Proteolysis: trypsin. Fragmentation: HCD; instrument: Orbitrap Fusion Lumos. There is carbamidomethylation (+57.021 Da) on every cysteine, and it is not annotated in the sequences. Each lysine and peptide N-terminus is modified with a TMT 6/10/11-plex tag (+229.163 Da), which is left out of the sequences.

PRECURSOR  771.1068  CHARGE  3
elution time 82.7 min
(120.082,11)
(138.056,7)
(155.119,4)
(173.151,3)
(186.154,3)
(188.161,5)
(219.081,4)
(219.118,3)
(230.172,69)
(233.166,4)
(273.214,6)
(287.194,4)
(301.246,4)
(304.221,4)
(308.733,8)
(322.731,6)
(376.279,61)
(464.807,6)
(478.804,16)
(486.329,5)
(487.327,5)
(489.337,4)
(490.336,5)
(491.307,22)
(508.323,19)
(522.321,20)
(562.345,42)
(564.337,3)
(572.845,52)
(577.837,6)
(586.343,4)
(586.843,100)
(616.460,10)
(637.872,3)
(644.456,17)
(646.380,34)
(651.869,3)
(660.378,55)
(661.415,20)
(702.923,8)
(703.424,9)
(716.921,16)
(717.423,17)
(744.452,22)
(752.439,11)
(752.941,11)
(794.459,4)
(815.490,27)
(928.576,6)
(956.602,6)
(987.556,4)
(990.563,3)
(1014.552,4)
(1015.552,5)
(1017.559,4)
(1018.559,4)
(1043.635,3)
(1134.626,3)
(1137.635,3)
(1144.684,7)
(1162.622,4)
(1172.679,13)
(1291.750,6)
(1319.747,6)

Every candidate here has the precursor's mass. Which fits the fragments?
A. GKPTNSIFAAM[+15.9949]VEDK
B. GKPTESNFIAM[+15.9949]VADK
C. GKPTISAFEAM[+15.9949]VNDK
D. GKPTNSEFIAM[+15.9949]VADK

(D)

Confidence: almost certain, 99%
Annotated peaks:
586.843: b7++
230.172: cleaved tag
376.279: y1
660.378: b8++
562.345: y3
815.490: y6-CH4SO
491.307: y2
744.452: y5-CH4SO
661.415: y4
522.321: b6++
644.456: b2
717.423: b9++ iso1
716.921: b9++
478.804: b5++
1172.679: b7
752.941: b10++ iso1
120.082: imm(F)
752.439: b10++
616.460: a2
1144.684: a7
322.731: b2++
577.837: b7-H2O++
1291.750: a8
1319.747: b8
928.576: y7-CH4SO
956.602: b5
287.194: b1
219.081: int(AM[+15.9949])
1043.635: b6
651.869: b8-NH3++